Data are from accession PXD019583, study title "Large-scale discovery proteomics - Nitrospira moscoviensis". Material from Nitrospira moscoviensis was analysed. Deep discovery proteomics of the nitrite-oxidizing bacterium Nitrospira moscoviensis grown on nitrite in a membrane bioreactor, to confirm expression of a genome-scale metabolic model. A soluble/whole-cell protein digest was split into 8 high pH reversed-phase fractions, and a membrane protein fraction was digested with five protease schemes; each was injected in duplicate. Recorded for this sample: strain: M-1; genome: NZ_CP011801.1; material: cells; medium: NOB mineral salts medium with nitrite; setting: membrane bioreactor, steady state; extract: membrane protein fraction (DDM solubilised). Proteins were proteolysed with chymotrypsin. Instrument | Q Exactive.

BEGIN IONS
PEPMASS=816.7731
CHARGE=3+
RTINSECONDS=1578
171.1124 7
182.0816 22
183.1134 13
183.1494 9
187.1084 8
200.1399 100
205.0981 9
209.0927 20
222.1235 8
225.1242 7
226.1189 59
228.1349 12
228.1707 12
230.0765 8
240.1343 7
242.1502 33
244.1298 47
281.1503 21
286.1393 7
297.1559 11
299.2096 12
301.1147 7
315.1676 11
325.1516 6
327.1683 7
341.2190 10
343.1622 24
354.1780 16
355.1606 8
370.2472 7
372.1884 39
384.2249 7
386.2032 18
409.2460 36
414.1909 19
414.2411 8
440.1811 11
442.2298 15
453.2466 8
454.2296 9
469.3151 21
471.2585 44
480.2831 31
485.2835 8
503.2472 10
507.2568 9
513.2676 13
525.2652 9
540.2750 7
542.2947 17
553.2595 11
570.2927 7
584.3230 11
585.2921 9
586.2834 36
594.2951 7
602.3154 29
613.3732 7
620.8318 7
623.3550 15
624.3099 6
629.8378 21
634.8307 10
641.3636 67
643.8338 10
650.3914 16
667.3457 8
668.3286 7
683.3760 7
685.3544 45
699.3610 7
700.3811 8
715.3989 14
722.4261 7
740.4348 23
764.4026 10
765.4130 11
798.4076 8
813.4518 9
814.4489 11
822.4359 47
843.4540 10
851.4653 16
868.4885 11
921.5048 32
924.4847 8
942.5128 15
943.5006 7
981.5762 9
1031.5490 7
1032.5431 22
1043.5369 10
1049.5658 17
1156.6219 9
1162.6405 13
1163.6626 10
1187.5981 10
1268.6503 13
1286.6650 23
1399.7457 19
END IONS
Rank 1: DKQVDVKETGSVIQVGDGIAKVY 99%
Molecular formula: C107H178N28O37 | Explained intensity: 63% | Cleavages seen: 18 of 22 | Protein: ATP synthase subunit alpha (atpA, A0A0K2G725) | Species: Nitrospira moscoviensis | Measured neutral mass: 2447.297 Da | Order not shown by the fragments: D1-K2, E8-T9, G10-S11, G18-I19
Explained peaks: 171.1124 = GI internal, 182.0816 = y1, 187.1084 = SV internal, 200.1399 = AK internal, 226.1189 = b2-18, 228.1349 = QV internal, 228.1707 = VK internal, 230.0765 = GDG internal, 242.1502 = IQ internal, 244.1298 = b2, 281.1503 = y2, 286.1393 = DGI internal, 299.2096 = AKV internal, 341.2190 = VIQ internal, 343.1622 = QVD internal, 354.1780 = b3-18, 355.1606 = b3-17, 370.2472 = GIAK internal, 372.1884 = b3, 409.2460 = y3, 442.2298 = QVDV internal, 453.2466 = b4-18, 454.2296 = b4-17, 471.2585 = b4, 480.2831 = y4, 513.2676 = b9-18^2+, 585.2921 = b11-18^2+, 586.2834 = b5, 594.2951 = b11^2+, 634.8307 = b12-18^2+, 643.8338 = b12^2+, 650.3914 = y6, 667.3457 = b6-18, 668.3286 = b6-17, 685.3544 = b6, 700.3811 = b13^2+, 764.4026 = b14^2+, 765.4130 = y7, 813.4518 = b7, 822.4359 = y8, 921.5048 = y9, 924.4847 = b8-18, 1031.5490 = y10-18, 1032.5431 = y10-17, 1043.5369 = b9, 1049.5658 = y10, 1162.6405 = y11, 1187.5981 = b11, 1268.6503 = b12-18, 1286.6650 = b12, 1399.7457 = b13